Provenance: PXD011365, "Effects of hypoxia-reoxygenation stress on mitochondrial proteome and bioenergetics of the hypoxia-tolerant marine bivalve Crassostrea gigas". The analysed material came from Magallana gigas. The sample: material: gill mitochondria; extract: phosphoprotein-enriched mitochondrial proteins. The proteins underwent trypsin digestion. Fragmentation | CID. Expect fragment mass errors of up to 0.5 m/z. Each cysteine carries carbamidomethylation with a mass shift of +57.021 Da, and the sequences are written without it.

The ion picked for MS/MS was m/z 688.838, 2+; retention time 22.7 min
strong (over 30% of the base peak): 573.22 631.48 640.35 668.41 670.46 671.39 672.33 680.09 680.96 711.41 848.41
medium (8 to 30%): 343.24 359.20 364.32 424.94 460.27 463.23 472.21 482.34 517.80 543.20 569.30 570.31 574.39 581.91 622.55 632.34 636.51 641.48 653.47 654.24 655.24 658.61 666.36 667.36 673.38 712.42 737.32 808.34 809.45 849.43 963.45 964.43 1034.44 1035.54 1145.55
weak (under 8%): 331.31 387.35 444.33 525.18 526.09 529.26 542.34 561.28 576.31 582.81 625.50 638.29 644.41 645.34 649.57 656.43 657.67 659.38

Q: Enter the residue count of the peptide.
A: Length: 13 residues.

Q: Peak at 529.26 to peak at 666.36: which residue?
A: They sit 137.10 apart, and that matches histidine (H) (residue mass 137.06).

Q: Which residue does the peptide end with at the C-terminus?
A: Arginine [R].

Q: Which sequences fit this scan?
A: DVQADHAASHLGR (near certain, 99%)

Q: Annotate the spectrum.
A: 680.09: precursor-H2O++ | 573.22: b11++ | 631.48: y12++ | 848.41: y8 | 640.35: y6 | 711.41: y7 | 569.30: y5 | 581.91: y11++ | 424.94: y8++ | 1034.44: y10 | 849.43: y8 isotope | 666.36: b6 | 963.45: y9 | 737.32: b7 | 1035.54: y10 isotope | 712.42: y7 isotope | 808.34: b8 | 641.48: y6 isotope | 482.34: y4 or y9++ | 964.43: y9 isotope | 517.80: y10++ | 1145.55: b11 | 570.31: y5 isotope | 667.36: b6 isotope | 809.45: b8 isotope | 343.24: b3 | 638.29: a6 | 529.26: b5

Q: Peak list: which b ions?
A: b3, b5, b6, b7, b8 and b11.

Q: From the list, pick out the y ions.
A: y5, y6, y7, y8, y9, y10, y11 and y12.

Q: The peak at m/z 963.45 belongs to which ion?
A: The annotation at m/z 963.45 is y9, which stands for the last 9 residues (DHAASHLGR), charge 1+.